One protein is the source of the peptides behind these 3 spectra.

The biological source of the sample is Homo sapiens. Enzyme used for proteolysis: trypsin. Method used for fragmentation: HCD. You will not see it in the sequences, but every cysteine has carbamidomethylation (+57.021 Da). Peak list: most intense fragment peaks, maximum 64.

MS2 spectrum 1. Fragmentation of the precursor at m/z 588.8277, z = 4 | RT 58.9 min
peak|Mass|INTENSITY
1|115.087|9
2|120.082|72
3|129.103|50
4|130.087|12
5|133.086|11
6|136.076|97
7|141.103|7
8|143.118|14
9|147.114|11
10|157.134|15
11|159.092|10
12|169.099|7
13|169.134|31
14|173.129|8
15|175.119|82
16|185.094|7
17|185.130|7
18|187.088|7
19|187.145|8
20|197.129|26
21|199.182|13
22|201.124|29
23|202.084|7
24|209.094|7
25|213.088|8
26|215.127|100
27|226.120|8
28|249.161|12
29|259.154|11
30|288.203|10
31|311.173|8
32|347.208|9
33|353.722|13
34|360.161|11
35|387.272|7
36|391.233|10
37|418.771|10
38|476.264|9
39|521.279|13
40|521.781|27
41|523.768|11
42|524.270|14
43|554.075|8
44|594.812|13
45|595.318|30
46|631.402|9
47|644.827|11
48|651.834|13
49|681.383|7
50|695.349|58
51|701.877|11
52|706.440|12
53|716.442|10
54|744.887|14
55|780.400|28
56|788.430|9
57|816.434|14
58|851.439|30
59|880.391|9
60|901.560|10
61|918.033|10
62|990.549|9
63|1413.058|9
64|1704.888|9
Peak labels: immonium Y (136.08), y1 (175.12), immonium F (120.08), y11^2+ (695.35), a2 (169.13), y15^2+ (851.44), y13^2+ (780.40), b2 (197.13), LA-28 internal (157.13), y12^2+ (744.89), y5^2+ (353.72), y9^2+ (594.81), y8^2+ (521.28), y10^2+ (651.83), y5 (706.44), PVN internal (311.17), SN internal (202.08), LA internal (185.13)
Peptide: VPVNKLAAAVSNFGYDLYRVR 99%

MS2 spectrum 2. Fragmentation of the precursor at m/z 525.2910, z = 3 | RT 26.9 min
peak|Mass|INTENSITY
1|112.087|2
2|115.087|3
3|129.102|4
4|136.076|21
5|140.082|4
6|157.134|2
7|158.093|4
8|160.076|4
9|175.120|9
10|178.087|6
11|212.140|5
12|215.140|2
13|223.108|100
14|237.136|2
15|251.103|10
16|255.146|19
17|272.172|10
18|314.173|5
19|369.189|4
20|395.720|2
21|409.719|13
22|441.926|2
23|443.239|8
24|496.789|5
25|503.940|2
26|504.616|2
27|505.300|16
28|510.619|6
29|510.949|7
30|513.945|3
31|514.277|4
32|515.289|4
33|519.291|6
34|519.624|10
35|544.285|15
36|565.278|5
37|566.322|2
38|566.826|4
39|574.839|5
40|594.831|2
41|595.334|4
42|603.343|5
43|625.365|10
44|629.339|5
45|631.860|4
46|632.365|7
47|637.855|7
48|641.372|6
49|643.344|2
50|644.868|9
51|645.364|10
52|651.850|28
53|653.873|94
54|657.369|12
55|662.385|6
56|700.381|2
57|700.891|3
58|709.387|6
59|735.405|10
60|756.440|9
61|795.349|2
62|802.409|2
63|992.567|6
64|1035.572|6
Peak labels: a2 (223.11), y12-17^2+ (653.87), b12^2+ (651.85), immonium Y (136.08), y2-17 (255.15), y9^2+ (505.30), y5 (544.29), b7^2+ (409.72), y6 (657.37), y2 (272.17), y13-17^2+ (735.41), b2 (251.10), y11-17^2+ (625.37), precursor-18^3+ isotope (519.62), y1 (175.12), y7 (756.44), y4 (443.24), precursor-18^3+ (519.29), y12^2+ (662.39), y9-17 (992.57), b5 (565.28), y10-17^2+ (574.84), y9-17^2+ (496.79), y3-17 (369.19), y1-17 (158.09), b12-17^2+ (643.34), LT internal (215.14), immonium R-17 (112.09), y12^3+ (441.93), b11^2+ (594.83), b10^2+ (566.32), b13^2+ (700.38)
Peptide: SYGTRPRVLTGNPR 99%

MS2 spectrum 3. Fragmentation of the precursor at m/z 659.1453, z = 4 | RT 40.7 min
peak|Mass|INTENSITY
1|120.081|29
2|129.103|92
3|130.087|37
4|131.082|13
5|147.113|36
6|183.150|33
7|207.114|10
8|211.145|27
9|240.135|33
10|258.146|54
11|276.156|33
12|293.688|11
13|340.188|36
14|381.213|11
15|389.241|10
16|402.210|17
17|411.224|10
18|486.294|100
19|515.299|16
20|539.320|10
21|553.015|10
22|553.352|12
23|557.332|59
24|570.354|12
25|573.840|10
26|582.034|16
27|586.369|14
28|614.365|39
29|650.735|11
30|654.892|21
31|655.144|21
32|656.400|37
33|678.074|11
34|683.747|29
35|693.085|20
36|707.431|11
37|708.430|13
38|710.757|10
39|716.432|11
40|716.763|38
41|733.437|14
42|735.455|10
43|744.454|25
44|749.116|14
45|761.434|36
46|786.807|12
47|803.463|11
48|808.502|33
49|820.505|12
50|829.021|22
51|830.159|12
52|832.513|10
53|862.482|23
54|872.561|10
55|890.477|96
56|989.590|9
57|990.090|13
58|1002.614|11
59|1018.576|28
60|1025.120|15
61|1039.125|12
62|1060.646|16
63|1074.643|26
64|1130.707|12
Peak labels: y4 (486.29), b8 (890.48), y1-18 (129.10), y5 (557.33), y2-18 (258.15), b6 (614.37), b19^3+ (716.76), y6 (656.40), y1-17 (130.09), PLE internal (340.19), y1 (147.11), b7 (761.43), y2 (276.16), y14^2+ (808.50), PL-28 internal (183.15), immonium F (120.08), b9 (1018.58), PL internal (211.15), b19^2+ (1074.64), y13^2+ (744.45), a8 (862.48), b14^2+ (829.02), precursor-17^4+ (654.89), precursor-17^4+ isotope (655.14), b18^3+ (693.09), b4 (402.21), b5 (515.30), b15^3+ (582.03), b20^3+ (749.12), a6 (586.37), a7 (733.44), b17^2+ isotope (990.09), b12^2+ (708.43), a2 (131.08), b14-17^2+ (820.51), b18^2+ (1039.13), b21^3+ (786.81), b14^3+ isotope (553.35), y7 (803.46), APLE internal (411.22), y5-18 (539.32), y13-18^2+ (735.46), b10^2+ (573.84), b14^3+ (553.02), y3 (389.24), b17^2+ (989.59)
Peptide: SASRIVFEKKLRIKSSFVAPLEK 99%

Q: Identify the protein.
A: Pigment epithelium-derived factor (SERPINF1, P36955).

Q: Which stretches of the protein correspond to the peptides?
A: VPVNKLAAAVSNFGYDLYRVR (49-69), SASRIVFEKKLRIKSSFVAPLEK (138-160), SYGTRPRVLTGNPR (161-174).

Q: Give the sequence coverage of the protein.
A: Residues covered: 58; residues in the protein: 418; coverage: 14%.